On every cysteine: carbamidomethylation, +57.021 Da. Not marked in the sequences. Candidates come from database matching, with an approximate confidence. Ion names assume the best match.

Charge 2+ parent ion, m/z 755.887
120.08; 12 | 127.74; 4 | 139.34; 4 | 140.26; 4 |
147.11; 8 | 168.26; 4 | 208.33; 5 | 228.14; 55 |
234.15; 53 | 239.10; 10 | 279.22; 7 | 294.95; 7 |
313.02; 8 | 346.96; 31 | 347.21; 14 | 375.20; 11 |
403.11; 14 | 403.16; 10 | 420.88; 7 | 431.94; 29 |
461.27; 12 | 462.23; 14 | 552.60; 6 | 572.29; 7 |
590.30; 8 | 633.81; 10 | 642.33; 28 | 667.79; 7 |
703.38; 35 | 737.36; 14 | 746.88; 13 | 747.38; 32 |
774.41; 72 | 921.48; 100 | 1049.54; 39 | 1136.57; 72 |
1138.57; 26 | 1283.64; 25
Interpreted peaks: 120.08 -> F immonium; 147.11 -> y1; 228.14 -> b3; 234.15 -> y2; 347.21 -> a4; 375.20 -> b4; 461.27 -> y4; 462.23 -> b5; 572.29 -> b6-H2O; 590.30 -> b6; 633.81 -> y11-NH3(2+); 642.33 -> y11(2+); 703.38 -> y6; 737.36 -> b7; 746.88 -> p-H2O(2+); 747.38 -> p-NH3(2+); 774.41 -> y7; 921.48 -> y8; 1049.54 -> y9; 1136.57 -> y10; 1283.64 -> y11
Peptide call: GGIFSQFANQNLSK, almost certain, 99%
Modified residues: none | Elemental formula: C67H103N19O21 | Monoisotopic mass: 1509.7576 Da | Matched intensity: 78% | Backbone bonds with an ion: 9 of 13 | Organism: Homo sapiens | Observed mass: 1509.759 Da | Residues whose order the peaks leave open: G1-I3, N9-Q10, N11-L12

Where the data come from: The sample was obtained from Homo sapiens. Enzyme used for proteolysis: trypsin. MS2 fragmentation method: HCD.